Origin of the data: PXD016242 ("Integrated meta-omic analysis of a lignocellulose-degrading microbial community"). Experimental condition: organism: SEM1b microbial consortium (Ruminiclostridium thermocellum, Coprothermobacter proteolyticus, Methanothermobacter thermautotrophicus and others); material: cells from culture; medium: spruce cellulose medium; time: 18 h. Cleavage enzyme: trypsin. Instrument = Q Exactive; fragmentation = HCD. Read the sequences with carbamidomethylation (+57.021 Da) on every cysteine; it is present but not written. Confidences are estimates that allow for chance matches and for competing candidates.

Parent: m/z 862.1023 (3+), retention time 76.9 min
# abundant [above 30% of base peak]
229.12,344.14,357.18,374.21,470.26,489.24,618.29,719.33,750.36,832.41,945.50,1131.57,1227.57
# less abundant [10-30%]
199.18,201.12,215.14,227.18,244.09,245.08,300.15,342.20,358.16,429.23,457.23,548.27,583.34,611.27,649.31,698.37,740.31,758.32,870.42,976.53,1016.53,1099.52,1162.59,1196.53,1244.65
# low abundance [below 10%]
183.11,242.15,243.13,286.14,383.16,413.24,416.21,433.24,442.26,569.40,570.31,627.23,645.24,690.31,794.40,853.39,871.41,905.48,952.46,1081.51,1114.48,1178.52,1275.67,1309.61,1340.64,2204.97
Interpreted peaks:
IL-28 internal	199.18
a2	201.12
IT internal	215.14
IL internal	227.18
b2	229.12
QI internal	242.15
EL internal	243.13
DQ internal	244.09
DE internal	245.08
LDG internal	286.14
IDA internal	300.15
ILD internal	342.20
DLD internal	344.14
b3	357.18
LDE internal	358.16
y3	374.21
LIDA internal	413.24
a4	442.26
b4	470.26
y4	489.24
b5	583.34
y5	618.29
b6	698.37
y6	719.33
y7	832.41
b8-17	853.39
b8	870.42
y8	945.50
y9	1016.53
b10-17	1081.51
y10	1131.57
b11	1227.57
y11	1244.65
Interpretation: LDQILDGDLDELIDALITEDQAR 99%
Modified residues: none; Formula: C110H182N28O43; Error: -2.5 ppm; Intensity explained: 74%; Cleavages seen: 16 of 22; Protein match: Peptide chain release factor 1 (prfA, L7VKM7); Precursor neutral mass: 2583.285 Da; Residues whose order the peaks leave open: L1-D2, G7-D8, L9-E11, Q21-R23